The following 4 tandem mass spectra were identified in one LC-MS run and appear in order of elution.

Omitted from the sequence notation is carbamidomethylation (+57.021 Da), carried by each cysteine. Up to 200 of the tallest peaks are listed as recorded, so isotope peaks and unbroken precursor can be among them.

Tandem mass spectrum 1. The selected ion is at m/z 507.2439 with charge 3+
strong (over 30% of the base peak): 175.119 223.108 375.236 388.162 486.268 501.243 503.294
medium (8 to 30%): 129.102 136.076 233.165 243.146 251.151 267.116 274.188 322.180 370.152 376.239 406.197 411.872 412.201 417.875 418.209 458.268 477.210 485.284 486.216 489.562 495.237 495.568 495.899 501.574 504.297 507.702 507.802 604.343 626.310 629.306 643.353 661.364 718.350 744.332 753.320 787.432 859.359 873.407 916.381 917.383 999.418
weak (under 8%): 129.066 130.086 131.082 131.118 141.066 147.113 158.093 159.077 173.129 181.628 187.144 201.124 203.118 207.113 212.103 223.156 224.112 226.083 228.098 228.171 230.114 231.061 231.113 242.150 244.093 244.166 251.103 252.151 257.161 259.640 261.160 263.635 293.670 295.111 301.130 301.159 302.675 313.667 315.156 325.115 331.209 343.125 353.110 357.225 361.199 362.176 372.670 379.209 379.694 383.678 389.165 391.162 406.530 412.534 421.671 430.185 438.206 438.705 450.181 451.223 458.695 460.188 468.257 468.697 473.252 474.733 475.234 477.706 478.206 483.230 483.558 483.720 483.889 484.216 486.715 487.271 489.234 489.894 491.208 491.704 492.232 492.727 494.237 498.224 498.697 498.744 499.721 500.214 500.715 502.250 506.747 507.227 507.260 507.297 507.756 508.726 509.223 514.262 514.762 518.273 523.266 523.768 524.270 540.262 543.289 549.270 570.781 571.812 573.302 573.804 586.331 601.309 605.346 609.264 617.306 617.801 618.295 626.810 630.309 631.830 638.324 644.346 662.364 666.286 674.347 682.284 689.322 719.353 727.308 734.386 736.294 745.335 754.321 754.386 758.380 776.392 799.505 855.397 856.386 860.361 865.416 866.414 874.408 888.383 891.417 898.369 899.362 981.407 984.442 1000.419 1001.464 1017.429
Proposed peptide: SYHLQDDGTQTVR
How sure: very strong
Alternatives: none
Molecular formula: C63H98N20O24; Error: +2.4 ppm; Intensity explained: 57%
Labelled peaks:
- int(GT-CO), 131.082
- imm Y, 136.076
- int(GT-H2O), 141.066
- y1-NH3, 158.093
- int(GT), 159.077
- int(TV-CO), 173.129
- y1, 175.119
- int(TV), 201.124
- int(TQ-H2O), 212.103
- a2, 223.108
- int(HL-CO), 223.156
- a2 M+1, 224.112
- int(TQ), 230.114
- int(DD), 231.061
- int(LQ), 242.150
- y4-H2O++, 243.146
- int(QD), 244.093
- b2, 251.103
- int(HL), 251.151
- y2-NH3, 257.161
- y2, 274.188
- y5-H2O++, 293.670
- int(YH), 301.130
- y5++, 302.675
- b5++, 315.156
- y6-H2O++, 322.180
- y3-H2O, 357.225
- b3-H2O, 370.152
- b6++, 372.670
- y3, 375.236
- y3 M+1, 376.239
- int(HLQ), 379.209
- y7-H2O++, 379.694
- b3, 388.162
- b3 M+1, 389.165
- b7-NH3++, 421.671
- b7++, 430.185
- b8-NH3++, 450.181
- b8++, 458.695
- a4, 473.252
- y4-H2O, 485.284
- y4-NH3, 486.268
- y4-NH3 M+1, 487.271
- int(HLQD), 494.237
- b9-H2O++, 500.214
- b9-H2O++ M+1, 500.715
- b4, 501.243
- b4 M+1, 502.250
- y4, 503.294
- y4 M+1, 504.297
- y5-H2O, 586.331
- a5, 601.309
- y5, 604.343
- y5 M+1, 605.346
- y11-H2O++, 626.310
- y11-H2O++ M+1, 626.810
- b5, 629.306
- b5 M+1, 630.309
- y6-H2O, 643.353
- y6, 661.364
- y6 M+1, 662.364
- b6-NH3, 727.308
- b6, 744.332
- b6 M+1, 745.335
- y7-H2O, 758.380
- y7, 776.392
- b7, 859.359
- b7 M+1, 860.361
- y8-H2O, 873.407
- y8-H2O M+1, 874.408
- a8, 888.383
- y8, 891.417
- b8-H2O, 898.369
- b8, 916.381
- b8 M+1, 917.383
- b9-H2O, 999.418
- b9-H2O M+1, 1000.419
- y9-H2O, 1001.464
- b9, 1017.429

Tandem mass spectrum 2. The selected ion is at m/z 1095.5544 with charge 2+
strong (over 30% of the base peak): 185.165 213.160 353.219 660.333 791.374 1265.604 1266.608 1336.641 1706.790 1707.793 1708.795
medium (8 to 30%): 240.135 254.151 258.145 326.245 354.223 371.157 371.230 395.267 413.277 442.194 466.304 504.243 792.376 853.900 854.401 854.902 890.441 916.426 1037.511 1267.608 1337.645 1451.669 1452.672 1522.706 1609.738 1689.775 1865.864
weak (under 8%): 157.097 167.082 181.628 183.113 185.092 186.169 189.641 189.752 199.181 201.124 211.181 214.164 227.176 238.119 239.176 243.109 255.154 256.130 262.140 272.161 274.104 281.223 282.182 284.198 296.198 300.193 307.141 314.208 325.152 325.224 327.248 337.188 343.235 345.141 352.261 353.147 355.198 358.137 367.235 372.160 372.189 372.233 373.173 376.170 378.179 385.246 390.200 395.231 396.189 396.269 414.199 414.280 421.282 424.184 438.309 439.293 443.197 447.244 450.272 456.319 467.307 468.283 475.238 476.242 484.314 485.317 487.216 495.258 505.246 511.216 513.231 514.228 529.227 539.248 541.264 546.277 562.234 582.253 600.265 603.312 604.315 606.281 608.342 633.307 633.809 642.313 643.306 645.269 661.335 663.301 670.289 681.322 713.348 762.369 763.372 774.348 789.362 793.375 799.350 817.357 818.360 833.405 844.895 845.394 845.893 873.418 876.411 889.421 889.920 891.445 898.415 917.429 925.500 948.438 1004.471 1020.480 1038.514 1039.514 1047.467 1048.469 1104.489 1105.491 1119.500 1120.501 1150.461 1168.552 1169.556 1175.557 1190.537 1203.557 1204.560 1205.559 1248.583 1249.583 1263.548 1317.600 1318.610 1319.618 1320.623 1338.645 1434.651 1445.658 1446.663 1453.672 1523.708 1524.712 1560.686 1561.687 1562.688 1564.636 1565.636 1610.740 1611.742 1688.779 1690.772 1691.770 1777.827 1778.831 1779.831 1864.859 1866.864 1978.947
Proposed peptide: VIISAPSADAPMFVMGVNQDK
How sure: very strong
Alternatives: none
Molecular formula: C96H156N24O30S2; Error: +3.7 ppm; Intensity explained: 78%
Labelled peaks:
- int(GV), 157.097
- int(PS-H2O), 167.082
- int(IS-H2O), 183.113
- int(PS), 185.092
- a2, 185.165
- a2 M+1, 186.169
- int(II-CO), 199.181
- int(IS), 201.124
- b2, 213.160
- b2 M+1, 214.164
- int(II), 227.176
- int(SAP-H2O), 238.119
- int(NQ), 243.109
- int(ISA-H2O), 254.151
- int(ISA-H2O) M+1, 255.154
- int(SAP), 256.130
- y2, 262.140
- int(ISA), 272.161
- int(SAD), 274.104
- int(IIS-H2O), 296.198
- int(IIS), 314.208
- b3, 326.245
- b3 M+1, 327.248
- int(SADA), 345.141
- int(NQD), 358.137
- int(PSAD), 371.157
- int(PSAD) M+1, 372.160
- y3-H2O, 372.189
- y3-NH3, 373.173
- int(PMF), 376.170
- int(IISA), 385.246
- y3, 390.200
- b4-H2O, 395.267
- b4-H2O M+1, 396.269
- b4, 413.277
- b4 M+1, 414.280
- int(PSADA), 442.194
- int(PSADA) M+1, 443.197
- a5, 456.319
- b5-H2O, 466.304
- b5-H2O M+1, 467.307
- int(PMFV), 475.238
- int(PMFV) M+1, 476.242
- b5, 484.314
- b5 M+1, 485.317
- y4-NH3, 487.216
- y4, 504.243
- y4 M+1, 505.246
- int(PSADAP), 539.248
- y5, 603.312
- y5 M+1, 604.315
- int(PMFVM), 606.281
- y11++, 633.307
- y11++ M+1, 633.809
- y6-NH3, 643.306
- y6, 660.333
- y6 M+1, 661.335
- int(PMFVMG), 663.301
- y7-NH3, 774.348
- y7, 791.374
- y7 M+1, 792.376
- y7 M+2, 793.375
- y16-H2O++, 844.895
- y16-NH3++, 845.394
- y16-NH3++ M+1, 845.893
- y16++, 853.900
- y16++ M+1, 854.401
- y16++ M+2, 854.902
- y8-NH3, 873.418
- y17++, 889.421
- y17++ M+1, 889.920
- y8, 890.441
- y8 M+1, 891.445
- b10, 925.500
- y9-NH3, 1020.480
- y9, 1037.511
- y9 M+1, 1038.514
- y9 M+2, 1039.514
- y10, 1168.552
- y10 M+1, 1169.556
- y11-NH3, 1248.583
- y11-NH3 M+1, 1249.583
- y11, 1265.604
- y11 M+1, 1266.608
- y11 M+2, 1267.608
- y12, 1336.641
- y12 M+1, 1337.645
- y12 M+2, 1338.645
- y13-NH3, 1434.651
- y13, 1451.669
- y13 M+1, 1452.672
- y13 M+2, 1453.672
- y14, 1522.706
- y14 M+1, 1523.708
- y14 M+2, 1524.712
- y15, 1609.738
- y15 M+1, 1610.740
- y15 M+2, 1611.742
- y16-H2O, 1688.779
- y16-NH3, 1689.775
- y16-NH3 M+1, 1690.772
- y16-NH3 M+2, 1691.770
- y16, 1706.790
- y16 M+1, 1707.793
- y16 M+2, 1708.795
- y17, 1777.827
- y17 M+1, 1778.831
- y17 M+2, 1779.831
- y18, 1864.859
- y18 M+1, 1865.864
- y18 M+2, 1866.864

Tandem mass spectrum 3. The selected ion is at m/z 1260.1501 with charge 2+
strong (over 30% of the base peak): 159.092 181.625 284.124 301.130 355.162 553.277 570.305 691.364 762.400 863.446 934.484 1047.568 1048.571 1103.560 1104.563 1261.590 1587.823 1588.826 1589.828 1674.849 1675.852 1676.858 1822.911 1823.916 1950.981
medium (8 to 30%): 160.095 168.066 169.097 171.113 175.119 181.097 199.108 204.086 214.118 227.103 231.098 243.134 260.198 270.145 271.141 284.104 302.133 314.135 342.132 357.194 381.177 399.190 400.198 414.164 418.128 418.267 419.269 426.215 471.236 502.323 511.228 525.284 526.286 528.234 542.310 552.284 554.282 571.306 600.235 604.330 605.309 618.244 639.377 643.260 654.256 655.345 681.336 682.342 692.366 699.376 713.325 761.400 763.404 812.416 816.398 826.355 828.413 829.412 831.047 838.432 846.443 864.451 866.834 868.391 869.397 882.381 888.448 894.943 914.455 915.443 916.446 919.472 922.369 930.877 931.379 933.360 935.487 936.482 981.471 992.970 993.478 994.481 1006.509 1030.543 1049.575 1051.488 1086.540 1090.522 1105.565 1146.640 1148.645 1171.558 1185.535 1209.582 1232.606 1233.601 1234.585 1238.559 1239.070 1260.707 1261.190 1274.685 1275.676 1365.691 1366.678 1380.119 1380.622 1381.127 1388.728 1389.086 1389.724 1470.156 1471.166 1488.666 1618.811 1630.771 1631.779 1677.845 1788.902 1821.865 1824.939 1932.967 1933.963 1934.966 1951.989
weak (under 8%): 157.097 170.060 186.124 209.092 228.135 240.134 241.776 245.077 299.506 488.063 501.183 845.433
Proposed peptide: GLWNVQFSPTDQVLATASADGTIK
How sure: very strong
Alternatives: none
Molecular formula: C112H175N29O37; Error: +6.1 ppm; Intensity explained: 36%
Labelled peaks:
- imm W, 159.092
- imm W M+1, 160.095
- b2, 171.113
- y2, 260.198
- int(PTD), 314.135
- b3, 357.194
- int(WNV), 400.198
- y4, 418.267
- y4 M+1, 419.269
- b4, 471.236
- a5, 542.310
- b5-NH3, 553.277
- b5-NH3 M+1, 554.282
- b5, 570.305
- b5 M+1, 571.306
- y6, 604.330
- b6-NH3, 681.336
- b6-NH3 M+1, 682.342
- y7, 691.364
- y7 M+1, 692.366
- y8, 762.400
- y8 M+1, 763.404
- b7-NH3, 828.413
- b7-NH3 M+1, 829.412
- b7, 845.433
- y9, 863.446
- y9 M+1, 864.451
- b8-H2O, 914.455
- b8-NH3, 915.443
- b8-NH3 M+1, 916.446
- y10, 934.484
- y10 M+1, 935.487
- y11-NH3, 1030.543
- y11, 1047.568
- y11 M+1, 1048.571
- y11 M+2, 1049.575
- y12, 1146.640
- y13, 1274.685
- y14, 1389.724
- y16, 1587.823
- y16 M+1, 1588.826
- y16 M+2, 1589.828
- y17, 1674.849
- y19-NH3, 1932.967
- y19-NH3 M+1, 1933.963
- y19-NH3 M+2, 1934.966

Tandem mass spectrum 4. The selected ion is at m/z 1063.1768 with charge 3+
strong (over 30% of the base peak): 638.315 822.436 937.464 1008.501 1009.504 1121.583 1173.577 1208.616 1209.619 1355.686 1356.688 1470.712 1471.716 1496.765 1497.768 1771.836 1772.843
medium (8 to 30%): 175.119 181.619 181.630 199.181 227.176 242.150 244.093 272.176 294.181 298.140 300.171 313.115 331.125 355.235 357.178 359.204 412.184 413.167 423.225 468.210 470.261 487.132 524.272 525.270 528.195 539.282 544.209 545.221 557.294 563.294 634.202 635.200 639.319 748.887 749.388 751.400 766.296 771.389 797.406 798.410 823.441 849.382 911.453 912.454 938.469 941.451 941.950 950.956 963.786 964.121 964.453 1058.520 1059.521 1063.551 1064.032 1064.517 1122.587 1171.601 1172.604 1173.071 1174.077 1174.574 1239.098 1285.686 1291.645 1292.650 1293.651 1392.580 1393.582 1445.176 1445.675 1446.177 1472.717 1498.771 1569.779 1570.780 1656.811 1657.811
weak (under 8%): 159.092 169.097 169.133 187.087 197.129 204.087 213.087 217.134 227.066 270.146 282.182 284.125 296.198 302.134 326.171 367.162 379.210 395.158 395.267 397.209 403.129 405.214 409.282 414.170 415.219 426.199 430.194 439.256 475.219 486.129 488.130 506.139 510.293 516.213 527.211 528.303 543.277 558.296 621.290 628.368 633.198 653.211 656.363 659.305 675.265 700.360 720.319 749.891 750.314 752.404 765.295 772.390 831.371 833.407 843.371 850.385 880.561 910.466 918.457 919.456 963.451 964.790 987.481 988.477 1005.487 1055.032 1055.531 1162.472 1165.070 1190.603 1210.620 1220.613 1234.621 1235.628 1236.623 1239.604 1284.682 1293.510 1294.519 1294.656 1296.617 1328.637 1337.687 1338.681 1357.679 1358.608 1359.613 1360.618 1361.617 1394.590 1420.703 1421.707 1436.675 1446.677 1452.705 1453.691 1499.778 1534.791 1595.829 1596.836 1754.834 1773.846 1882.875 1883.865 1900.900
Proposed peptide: LWPAEDMPFTESGMVPDILFNPHGFPSR
How sure: strong
Alternatives: none
Molecular formula: C147H211N35O41S2; Error: +4.5 ppm; Intensity explained: 18%
Labelled peaks:
- imm W, 159.092
- y1, 175.119
- a2, 272.176
- b2, 300.171
- y3, 359.204
- b3-H2O, 379.210
- y5, 563.294
- y6, 700.360
- y13++, 748.887
- y13++ M+1, 749.388
- y13++ M+2, 749.891
- y7, 797.406
- y7 M+1, 798.410
- b7, 843.371
- y8, 911.453
- y8 M+1, 912.454
- y26+++, 963.451
- y9, 1058.520
- y9 M+1, 1059.521
- y10, 1171.601
- y10 M+1, 1172.604
- y21++, 1173.071
- y11, 1284.682
- y11 M+1, 1285.686
- y24++, 1360.618
- y13, 1496.765
- y13 M+1, 1497.768
- y13 M+2, 1498.771
- y13 M+3, 1499.778
- y14, 1595.829
- y14 M+1, 1596.836

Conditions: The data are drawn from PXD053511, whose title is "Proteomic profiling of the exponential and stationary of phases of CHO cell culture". The sample comes from Cricetulus griseus. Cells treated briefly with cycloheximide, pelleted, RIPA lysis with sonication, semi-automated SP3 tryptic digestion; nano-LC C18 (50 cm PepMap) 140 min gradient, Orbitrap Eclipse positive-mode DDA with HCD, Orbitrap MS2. Experimental condition: strain: CHO-K1GS (non-antibody producing); material: cell pellet; medium: CD FortiCHO with 4 mM L-glutamine; treatment: cycloheximide before harvest; dose: 100 µg/ml for 5 min; time: 96 h (exponential phase). The peptides result from digestion with trypsin. Instrument: Orbitrap Eclipse (fragmentation by HCD).